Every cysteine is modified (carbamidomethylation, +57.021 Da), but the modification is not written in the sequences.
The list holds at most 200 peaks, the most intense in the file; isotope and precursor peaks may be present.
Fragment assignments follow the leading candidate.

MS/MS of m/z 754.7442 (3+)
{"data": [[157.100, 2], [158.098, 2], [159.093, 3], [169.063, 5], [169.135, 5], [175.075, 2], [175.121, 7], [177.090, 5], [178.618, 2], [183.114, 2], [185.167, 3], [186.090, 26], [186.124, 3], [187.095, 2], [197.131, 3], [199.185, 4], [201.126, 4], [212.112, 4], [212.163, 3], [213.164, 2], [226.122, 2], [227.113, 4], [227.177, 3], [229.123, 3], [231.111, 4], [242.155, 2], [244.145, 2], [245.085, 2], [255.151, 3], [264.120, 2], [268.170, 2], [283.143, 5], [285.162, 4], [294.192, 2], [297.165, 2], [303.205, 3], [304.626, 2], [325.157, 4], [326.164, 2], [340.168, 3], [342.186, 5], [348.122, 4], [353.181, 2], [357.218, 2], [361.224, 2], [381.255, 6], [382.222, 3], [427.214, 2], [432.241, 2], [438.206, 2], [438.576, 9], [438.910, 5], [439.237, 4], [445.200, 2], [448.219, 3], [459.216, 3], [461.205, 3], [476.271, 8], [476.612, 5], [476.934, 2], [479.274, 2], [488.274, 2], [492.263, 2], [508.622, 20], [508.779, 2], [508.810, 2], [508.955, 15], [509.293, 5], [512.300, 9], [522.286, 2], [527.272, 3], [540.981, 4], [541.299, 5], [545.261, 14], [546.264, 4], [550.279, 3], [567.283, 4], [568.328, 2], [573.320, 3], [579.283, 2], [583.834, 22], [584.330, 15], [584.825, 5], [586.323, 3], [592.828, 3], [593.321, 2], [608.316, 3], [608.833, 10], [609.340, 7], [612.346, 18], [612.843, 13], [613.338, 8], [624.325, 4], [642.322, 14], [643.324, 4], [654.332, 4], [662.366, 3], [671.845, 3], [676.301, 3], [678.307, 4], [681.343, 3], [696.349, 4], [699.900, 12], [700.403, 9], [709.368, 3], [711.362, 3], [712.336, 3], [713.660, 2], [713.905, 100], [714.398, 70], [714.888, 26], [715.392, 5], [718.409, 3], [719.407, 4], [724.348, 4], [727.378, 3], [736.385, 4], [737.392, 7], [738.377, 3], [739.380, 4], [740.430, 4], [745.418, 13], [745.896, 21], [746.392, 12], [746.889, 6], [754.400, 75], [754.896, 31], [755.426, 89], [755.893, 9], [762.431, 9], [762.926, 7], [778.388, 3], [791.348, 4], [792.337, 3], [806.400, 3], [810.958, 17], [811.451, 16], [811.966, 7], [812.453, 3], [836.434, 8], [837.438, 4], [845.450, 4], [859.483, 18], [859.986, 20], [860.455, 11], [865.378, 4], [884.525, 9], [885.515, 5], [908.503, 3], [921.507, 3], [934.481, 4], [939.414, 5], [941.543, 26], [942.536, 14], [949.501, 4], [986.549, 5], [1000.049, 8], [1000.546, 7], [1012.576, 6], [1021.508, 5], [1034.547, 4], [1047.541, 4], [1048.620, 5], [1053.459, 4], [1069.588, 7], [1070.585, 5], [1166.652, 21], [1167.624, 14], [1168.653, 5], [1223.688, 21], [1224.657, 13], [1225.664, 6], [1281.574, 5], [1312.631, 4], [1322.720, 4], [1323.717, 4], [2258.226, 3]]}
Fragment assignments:
713.905	b13(2+)
859.986	b16(2+) M+1
859.483	b16(2+)
810.958	b15(2+)
545.261	y6
642.322	y7
608.833	b11(2+)
762.431	b14(2+)
1000.049	b19(2+)
836.434	y9
762.926	b14(2+) M+1
1000.546	b19(2+) M+1
381.255	int GLPL
177.090	y2
643.324	y7 M+1
949.501	b8
227.113	b2-NH3
546.264	y6 M+1
739.380	y8
696.349	b6
837.438	y9 M+1
448.219	y5
921.507	a8
550.279	b5-NH3
244.145	b2
264.120	y3
268.170	int PGL
Assignment: SRPPEERPPGLPLPPPPPSSSA, 90%
Modified residues: none; Calculated mass: 2261.1804 Da; Cleavages seen: 11 of 21; Source protein: Protein PRRC2A (PRRC2A, P48634); Neutral mass: 2261.211 Da; Residues the ladder does not order: S1-R2, P3-E6, R7-P8, P9-L11, P12-L13, P18-S19, S21-A22

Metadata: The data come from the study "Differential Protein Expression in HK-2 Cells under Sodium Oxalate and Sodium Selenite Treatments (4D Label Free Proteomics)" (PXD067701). The sample comes from Homo sapiens. Protease for the digest: trypsin. Which instrument and fragmentation? Q Exactive and HCD.